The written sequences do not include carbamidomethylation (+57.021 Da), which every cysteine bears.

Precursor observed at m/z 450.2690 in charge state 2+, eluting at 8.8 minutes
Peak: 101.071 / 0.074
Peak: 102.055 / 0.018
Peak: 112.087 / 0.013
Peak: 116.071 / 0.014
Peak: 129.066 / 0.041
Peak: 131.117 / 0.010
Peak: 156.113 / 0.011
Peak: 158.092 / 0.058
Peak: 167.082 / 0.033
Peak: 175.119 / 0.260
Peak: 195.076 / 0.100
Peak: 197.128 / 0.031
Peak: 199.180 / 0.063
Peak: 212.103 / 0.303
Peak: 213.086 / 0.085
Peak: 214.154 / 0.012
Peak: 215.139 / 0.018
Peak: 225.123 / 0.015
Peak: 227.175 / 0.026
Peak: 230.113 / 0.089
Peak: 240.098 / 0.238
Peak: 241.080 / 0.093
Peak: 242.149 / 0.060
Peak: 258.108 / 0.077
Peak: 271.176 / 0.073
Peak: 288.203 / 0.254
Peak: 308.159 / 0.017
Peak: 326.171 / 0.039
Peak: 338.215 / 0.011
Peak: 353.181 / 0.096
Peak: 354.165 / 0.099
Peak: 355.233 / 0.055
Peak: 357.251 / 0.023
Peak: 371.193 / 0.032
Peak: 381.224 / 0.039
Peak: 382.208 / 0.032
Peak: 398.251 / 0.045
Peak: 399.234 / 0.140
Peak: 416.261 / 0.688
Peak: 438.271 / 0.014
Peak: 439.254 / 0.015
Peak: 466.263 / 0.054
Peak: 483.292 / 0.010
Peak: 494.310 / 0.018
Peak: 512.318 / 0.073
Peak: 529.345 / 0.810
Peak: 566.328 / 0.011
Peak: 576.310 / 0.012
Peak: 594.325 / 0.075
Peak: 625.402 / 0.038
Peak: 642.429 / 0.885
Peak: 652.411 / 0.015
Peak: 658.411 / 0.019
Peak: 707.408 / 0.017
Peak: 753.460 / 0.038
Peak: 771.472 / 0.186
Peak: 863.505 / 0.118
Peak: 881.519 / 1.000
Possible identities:
* QELLQLR, very high, 99%
Modifications: none
Chemical formula: C39H70N12O12
Mass error: -0.2 ppm
Matched intensity: 70%
Bonds covered: 6 of 6
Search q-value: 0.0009
Order not shown by the fragments: none
Fragment ions: {"642.429": "y5", "529.345": "y4", "416.261": "y3", "175.119": "y1", "288.203": "y2", "240.098": "b2-H2O", "771.472": "y6", "399.234": "y3-NH3", "354.165": "b3-NH3", "353.181": "b3-H2O", "241.080": "b2-NH3", "230.113": "a2", "258.108": "b2", "594.325": "b5-H2O", "101.071": "a1", "512.318": "y4-NH3", "271.176": "y2-NH3", "199.180": "int(LL-CO)", "242.149": "int(LQ)", "158.092": "y1-NH3", "355.233": "int(LLQ)", "466.263": "b4-H2O", "398.251": "y3-H2O", "625.402": "y5-NH3", "753.460": "y6-H2O", "371.193": "b3", "227.175": "int(LL)", "102.055": "imm E", "707.408": "b6-H2O", "112.087": "imm R-NH3", "214.154": "int(LQ-CO)"}

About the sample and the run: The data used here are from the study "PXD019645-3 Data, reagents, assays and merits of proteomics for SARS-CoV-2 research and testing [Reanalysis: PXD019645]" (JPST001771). Recorded for this sample: material: cells. The enzyme used for digestion was trypsin. Run on Orbitrap Fusion Lumos.